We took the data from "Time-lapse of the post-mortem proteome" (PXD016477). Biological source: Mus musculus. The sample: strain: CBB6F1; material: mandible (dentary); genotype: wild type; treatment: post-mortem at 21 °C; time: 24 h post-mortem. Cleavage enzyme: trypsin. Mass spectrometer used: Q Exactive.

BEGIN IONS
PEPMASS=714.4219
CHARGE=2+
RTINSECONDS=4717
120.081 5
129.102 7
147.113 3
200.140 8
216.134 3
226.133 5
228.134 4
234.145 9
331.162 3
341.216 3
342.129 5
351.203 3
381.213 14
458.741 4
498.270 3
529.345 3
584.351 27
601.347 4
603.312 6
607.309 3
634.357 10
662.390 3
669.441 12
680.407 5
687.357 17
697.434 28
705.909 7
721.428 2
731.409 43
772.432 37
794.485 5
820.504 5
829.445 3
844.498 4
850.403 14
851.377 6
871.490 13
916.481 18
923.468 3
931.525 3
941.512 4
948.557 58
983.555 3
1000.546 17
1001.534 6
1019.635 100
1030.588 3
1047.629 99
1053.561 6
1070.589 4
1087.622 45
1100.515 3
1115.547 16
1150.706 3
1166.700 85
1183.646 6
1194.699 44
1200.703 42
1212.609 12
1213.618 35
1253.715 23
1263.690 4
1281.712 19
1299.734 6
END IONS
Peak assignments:
y1 +K: 147.113
y2 +S: 234.145
y3 +F: 381.213
y6 +PGV: 634.357
y7 +P: 731.409
y8 +I: 844.498
y10 +SR: 1087.622
y11 +I: 1200.703
b2 +NL: 228.134
b3 +I: 341.216
b5 +SR: 584.351
b6 +I: 697.434
b7 +P: 794.485
b9 +PG: 948.557
b10 +V: 1047.629
b11 +F: 1194.699
y1-H2O: 129.102
y2-H2O: 216.134
y10-NH3: 1070.589
b6-NH3: 680.407
a2: 200.140
a6: 669.441
a10: 1019.635
a11: 1166.700
parent-NH3^2+: 705.909
int PPGV: 351.203
int PPGVF: 498.270
immonium F: 120.081
Best match: NLISRIPPGVFSK [almost certain, 99%]
Monoisotopic mass: 1426.8296 Da | Backbone bonds with an ion: 9 of 12 | Organism: Mus musculus | Precursor neutral mass: 1426.829 Da | Specificity: one end was not made by the enzyme